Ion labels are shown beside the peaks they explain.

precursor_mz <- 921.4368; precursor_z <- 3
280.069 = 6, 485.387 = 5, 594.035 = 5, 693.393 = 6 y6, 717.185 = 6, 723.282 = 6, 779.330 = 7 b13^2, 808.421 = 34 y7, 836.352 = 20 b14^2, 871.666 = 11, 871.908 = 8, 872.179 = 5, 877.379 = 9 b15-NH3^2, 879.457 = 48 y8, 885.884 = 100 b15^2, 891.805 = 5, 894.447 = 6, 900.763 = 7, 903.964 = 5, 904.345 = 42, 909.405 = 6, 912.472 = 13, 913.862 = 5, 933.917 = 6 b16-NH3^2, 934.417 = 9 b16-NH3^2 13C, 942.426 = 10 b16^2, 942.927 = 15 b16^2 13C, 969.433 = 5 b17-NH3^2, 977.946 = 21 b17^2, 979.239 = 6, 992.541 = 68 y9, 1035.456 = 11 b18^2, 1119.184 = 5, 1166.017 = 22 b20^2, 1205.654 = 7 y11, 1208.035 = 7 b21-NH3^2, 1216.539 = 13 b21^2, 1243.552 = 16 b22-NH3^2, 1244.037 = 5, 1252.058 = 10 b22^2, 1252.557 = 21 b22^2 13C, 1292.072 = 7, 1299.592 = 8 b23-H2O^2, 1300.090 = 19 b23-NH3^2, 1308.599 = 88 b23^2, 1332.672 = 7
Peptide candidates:
- N[Deamidated]GEFHEVEWDEALNVIADNFTAIK: 0.75
- other: 0.25
Precursor neutral mass: 2761.289 Da

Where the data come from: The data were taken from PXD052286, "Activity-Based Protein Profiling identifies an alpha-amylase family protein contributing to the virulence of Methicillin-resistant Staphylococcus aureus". The sample material stems from Staphylococcus aureus. The protease here was trypsin. Run on LTQ Orbitrap, fragmented with CID.